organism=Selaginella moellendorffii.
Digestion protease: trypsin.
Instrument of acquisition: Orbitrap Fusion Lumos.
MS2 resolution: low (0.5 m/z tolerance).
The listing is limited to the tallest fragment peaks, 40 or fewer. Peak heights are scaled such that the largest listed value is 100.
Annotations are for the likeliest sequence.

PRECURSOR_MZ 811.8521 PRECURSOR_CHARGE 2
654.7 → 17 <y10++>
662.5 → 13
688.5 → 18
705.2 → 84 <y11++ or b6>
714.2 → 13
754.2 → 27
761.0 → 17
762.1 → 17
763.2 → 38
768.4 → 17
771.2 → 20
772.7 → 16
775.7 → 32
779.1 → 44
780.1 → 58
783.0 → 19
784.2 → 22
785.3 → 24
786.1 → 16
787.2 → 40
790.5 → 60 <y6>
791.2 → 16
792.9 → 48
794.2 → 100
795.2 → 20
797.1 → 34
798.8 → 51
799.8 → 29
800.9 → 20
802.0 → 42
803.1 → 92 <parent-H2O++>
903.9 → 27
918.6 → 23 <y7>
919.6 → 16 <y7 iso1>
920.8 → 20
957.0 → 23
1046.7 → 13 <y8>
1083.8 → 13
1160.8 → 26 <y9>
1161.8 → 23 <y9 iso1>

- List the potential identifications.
  1. VDTM[+15.9949]NQQEEEEVR	99%

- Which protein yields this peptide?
  Glycoside hydrolase family 1 protein (SELMODRAFT_183972, D8SZ06), residues 640 to 652.

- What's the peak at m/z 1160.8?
  The peak at m/z 1160.8 is y9: the last 9 residues (NQQEEEEVR), charge 1+.